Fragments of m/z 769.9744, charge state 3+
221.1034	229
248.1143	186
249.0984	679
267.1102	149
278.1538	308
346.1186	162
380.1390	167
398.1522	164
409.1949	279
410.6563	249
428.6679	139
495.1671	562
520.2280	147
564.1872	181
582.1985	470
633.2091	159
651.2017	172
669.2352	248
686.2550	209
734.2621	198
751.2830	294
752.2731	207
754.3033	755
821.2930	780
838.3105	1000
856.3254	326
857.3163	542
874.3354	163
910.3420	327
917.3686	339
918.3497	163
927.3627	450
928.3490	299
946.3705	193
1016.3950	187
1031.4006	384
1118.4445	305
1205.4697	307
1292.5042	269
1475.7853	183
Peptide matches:
1. QHMDSSTSAASSSNYCNQMMK: near certain, 99%
Elemental formula: C89H142N28O36S4; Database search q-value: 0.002; Organism: Bos taurus
Fragment annotation: 754.3033 y6, 249.0984 b2-NH3, 495.1671 b4-NH3, 857.3163 b8-NH3, 582.1985 b5-NH3, 927.3627 b9-H2O, 1031.4006 y8, 917.3686 y7, 856.3254 b8-H2O, 278.1538 y2, 1205.4697 y10, 1118.4445 y9, 928.3490 b9-NH3, 409.1949 y3, 1292.5042 y11, 669.2352 b6-NH3, 686.2550 b6, 1016.3950 b10, 248.1143 b2-H2O, 380.1390 b3-NH3, 874.3354 b8, 346.1186 internal CNQ, 520.2280 y4-NH3, 428.6679 b8-H2O²⁺

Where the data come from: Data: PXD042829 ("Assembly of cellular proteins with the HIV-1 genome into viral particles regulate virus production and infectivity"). Sample source (organism): Homo sapiens. The sample: strain: SupT1; material: virion RNA interactome capture eluate (oligo(dT) capture of purified viral particles). The protease here was trypsin. Note that the instrument was Q Exactive. Where isotope peaks gave a fragment's charge, it was converted to its singly charged m/z.